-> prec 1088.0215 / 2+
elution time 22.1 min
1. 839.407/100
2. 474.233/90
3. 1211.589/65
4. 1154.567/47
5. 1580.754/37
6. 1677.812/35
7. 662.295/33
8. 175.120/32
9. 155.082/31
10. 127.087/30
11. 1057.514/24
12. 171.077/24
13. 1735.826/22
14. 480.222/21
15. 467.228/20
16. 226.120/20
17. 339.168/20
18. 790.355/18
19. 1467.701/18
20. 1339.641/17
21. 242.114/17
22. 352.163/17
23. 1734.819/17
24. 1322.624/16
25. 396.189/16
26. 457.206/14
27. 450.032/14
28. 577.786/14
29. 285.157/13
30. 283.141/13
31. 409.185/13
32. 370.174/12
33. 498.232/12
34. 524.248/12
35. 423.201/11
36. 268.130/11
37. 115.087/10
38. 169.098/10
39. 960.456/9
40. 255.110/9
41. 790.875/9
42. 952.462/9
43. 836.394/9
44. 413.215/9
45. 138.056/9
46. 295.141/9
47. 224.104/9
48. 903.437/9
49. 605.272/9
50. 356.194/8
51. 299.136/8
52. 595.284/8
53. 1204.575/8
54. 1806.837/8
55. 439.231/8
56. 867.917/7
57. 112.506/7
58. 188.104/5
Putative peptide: GASGPAGPP(ox)GAQGPPGLQGMP(ox)GER (moderate, 75%); alternatively none of these (very low, 25%)
Neutral mass: 2174.028 Da
Peak annotations: 175.12 y1+, 474.23 y4+, 605.27 y5+, 662.30 y6+, 790.36 y7+, 903.44 y8+, 960.46 y9+, 1057.51 y10+, 1154.57 y11+, 1211.59 y12+, 1339.64 y13+, 1467.70 y15+, 1580.75 y16+, 790.88 y16++, 1677.81 y17+, 839.41 y17++, 1734.82 y18+, 867.92 y18++, 370.17 b5+, 498.23 b7+, 595.28 b8+, 836.39 b11+, 457.21 y4-NH3+, 1322.62 y13-NH3+, 255.11 b4-H2O+, 352.16 b5-H2O+, 423.20 b6-H2O+, 480.22 b7-H2O+, 188.10 a3+, 127.09 internal GP-CO, 155.08 internal GP, 169.10 internal PA, 171.08 internal P(ox)G, 224.10 internal SGP-H2O, 226.12 internal GPA, 242.11 internal SGP, 268.13 internal GPP(ox), 283.14 internal QGP, 339.17 internal AGPP(ox), 356.19 internal GLQG, 467.23 internal PP(ox)GAQ, 524.25 internal PP(ox)GAQG, 1735.83 y18+ isotope

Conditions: Sample: Homo sapiens. Digestion of the proteins employed trypsin. The measurements were made on Q Exactive.